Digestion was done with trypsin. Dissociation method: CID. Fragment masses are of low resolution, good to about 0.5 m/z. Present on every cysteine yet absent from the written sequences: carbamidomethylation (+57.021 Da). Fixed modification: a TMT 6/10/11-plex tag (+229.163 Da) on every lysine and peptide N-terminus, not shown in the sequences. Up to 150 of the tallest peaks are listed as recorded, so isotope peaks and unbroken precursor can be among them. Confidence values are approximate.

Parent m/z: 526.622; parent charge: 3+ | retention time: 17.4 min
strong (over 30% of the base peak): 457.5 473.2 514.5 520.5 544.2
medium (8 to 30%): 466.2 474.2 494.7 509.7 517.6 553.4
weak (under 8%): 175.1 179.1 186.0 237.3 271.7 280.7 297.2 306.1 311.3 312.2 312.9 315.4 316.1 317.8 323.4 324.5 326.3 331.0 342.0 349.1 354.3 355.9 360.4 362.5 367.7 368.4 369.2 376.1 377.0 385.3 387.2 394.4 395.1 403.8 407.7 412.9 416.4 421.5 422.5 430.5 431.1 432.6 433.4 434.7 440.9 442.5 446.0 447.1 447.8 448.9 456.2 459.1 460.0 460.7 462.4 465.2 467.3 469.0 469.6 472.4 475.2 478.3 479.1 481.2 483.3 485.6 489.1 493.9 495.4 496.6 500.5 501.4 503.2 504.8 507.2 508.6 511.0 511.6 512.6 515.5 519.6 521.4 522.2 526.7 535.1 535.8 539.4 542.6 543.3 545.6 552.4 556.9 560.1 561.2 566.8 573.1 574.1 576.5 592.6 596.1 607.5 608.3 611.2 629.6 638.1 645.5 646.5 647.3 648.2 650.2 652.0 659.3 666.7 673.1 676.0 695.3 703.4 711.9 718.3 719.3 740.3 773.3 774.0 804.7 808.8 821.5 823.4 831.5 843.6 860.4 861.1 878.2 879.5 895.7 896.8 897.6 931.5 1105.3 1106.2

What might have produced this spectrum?
#1 QTDAQSASSPK (very strong)

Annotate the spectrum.
| m/z | ion |
|---|---|
| 544.2 | b9-18^2 |
| 473.2 | y2 |
| 520.5 | parent-18^3 |
| 457.5 | b7-18^2 |
| 494.7 | y8-17^2 |
| 553.4 | b9^2 |
| 509.7 | b8^2 |
| 466.2 | b7^2 |
| 474.2 | y2 iso1 |
| 647.3 | y4 |
| 237.3 | y2^2 |
| 376.1 | y1 |
| 773.3 | b5 |
| 611.2 | y10^2 |
| 430.5 | b6^2 |
| 421.5 | b6-18^2 |
| 648.2 | y4 iso1 |
| 377.0 | y1 iso1 |

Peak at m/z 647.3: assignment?
At m/z 647.3 the ion is y4, which denotes the last 4 residues (SSPK), charge 1+.